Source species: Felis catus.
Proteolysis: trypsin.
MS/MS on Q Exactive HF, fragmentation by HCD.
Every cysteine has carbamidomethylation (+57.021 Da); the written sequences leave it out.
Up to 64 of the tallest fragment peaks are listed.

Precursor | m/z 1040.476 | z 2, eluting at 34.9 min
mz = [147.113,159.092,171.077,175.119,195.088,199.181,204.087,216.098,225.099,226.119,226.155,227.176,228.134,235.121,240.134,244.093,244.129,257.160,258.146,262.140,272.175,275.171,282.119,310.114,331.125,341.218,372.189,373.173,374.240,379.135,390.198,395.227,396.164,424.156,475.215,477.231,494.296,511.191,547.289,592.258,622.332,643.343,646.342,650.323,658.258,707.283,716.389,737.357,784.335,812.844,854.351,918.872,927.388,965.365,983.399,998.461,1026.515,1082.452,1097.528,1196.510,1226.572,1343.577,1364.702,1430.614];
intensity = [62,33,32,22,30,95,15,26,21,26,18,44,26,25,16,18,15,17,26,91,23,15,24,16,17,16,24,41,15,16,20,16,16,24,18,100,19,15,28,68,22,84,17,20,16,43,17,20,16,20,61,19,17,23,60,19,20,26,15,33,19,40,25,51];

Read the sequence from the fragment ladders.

A neutral mass of 2078.937 Da follows from the precursor at m/z 1040.476 with charge 2+.

The y-ion series, read from the C-terminus, with a start of 19.018 (water plus a proton):
y1 147.113: +128.095 = K
y2 262.140: +115.027 = D
y3 390.198: +128.058 = Q
y4 477.231: +87.033 = S
y5 592.258: +115.027 = D
y6 707.283: +115.025 = D
y7 854.351: +147.068 = F
y8 983.399: +129.048 = E
y9 1082.452: +99.053 = V
y10 1196.510: +114.058 = N
y11 1343.577: +147.067 = F
y12 1430.614: +87.037 = S
From the final y ion to the whole peptide (MH+): 649.33 = a gap, left open

b ions in order from the N-terminus, measured from a proton (1.007):
b2 227.176: +226.169 = perhaps L/I + L/I
b3 341.218: +114.042 = N
b? 650.323: +309.105 = a gap, left open
b? 737.357: +87.034 = S
b? 998.461: +261.104 = tentatively F + N, order unknown
b? 1097.528: +99.067 = V
b? 1226.572: +129.044 = E

The steps fix [226.169 Da]N[309.105 Da]SFNVEFDDSQDK, where a mass stands for residues that they leave open.

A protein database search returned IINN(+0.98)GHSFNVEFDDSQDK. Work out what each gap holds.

Gap 226.169 -> II (226.168)
Gap 309.105 -> N(+0.98)GH (309.107)
The peptide's calculated mass is 2078.918 Da.

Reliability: secure, 98%
Ions assigned:
147.113 y1
195.088 internal GH
199.181 a2
216.098 internal SQ
225.099 internal HS
227.176 b2
228.134 internal IN
244.093 internal QD
244.129 y2-H2O
262.140 y2
282.119 internal GHS
310.114 internal N(+0.98)GH
331.125 internal DSQ
341.218 b3
372.189 y3-H2O
373.173 y3-NH3
390.198 y3
424.156 internal NN(+0.98)GH
477.231 y4
592.258 y5
622.332 a6
650.323 b6
707.283 y6
737.357 b7
784.335 y13²⁺
812.844 y14²⁺
854.351 y7
918.872 y16-NH3²⁺
927.388 y16²⁺
983.399 y8
998.461 b9
1082.452 y9
1097.528 b10
1196.510 y10
1226.572 b11
1343.577 y11
1430.614 y12